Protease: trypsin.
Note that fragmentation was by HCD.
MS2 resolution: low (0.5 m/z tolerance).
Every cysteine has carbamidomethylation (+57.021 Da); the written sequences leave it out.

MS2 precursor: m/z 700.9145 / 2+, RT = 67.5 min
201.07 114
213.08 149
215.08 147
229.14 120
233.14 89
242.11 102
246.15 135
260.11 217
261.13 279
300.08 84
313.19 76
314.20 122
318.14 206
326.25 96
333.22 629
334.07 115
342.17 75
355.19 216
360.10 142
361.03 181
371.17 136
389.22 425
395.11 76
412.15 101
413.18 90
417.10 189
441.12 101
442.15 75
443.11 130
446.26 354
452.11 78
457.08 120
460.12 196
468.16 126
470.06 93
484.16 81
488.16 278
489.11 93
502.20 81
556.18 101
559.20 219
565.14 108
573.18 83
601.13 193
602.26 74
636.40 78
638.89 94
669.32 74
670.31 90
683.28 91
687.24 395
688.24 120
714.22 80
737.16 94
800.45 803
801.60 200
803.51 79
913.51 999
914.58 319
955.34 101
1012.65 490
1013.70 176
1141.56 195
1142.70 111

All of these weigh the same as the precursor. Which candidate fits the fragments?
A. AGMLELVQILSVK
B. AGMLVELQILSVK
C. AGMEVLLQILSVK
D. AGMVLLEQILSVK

Choice C, AGMEVLLQILSVK.

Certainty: almost certain, 99%
Matched peaks:
ion	m/z
y2	246.15
y3	333.22
y4	446.26
y5	559.20
y6	687.24
y7	800.45
y8	913.51
y9	1012.65
y10	1141.56
b3	260.11
b4	389.22
b5	488.16
b6	601.13
b7	714.22
b9	955.34
y2-NH3	229.14
y6-H2O	669.32
y6-NH3	670.31
b3-H2O	242.11
b4-H2O	371.17
b5-H2O	470.06
a4	361.03
a5	460.12
b5+i	489.11
b6+i	602.26
y6+i	688.24
y7+i	801.60
y8+i	914.58
y9+i	1013.70
y10+i	1142.70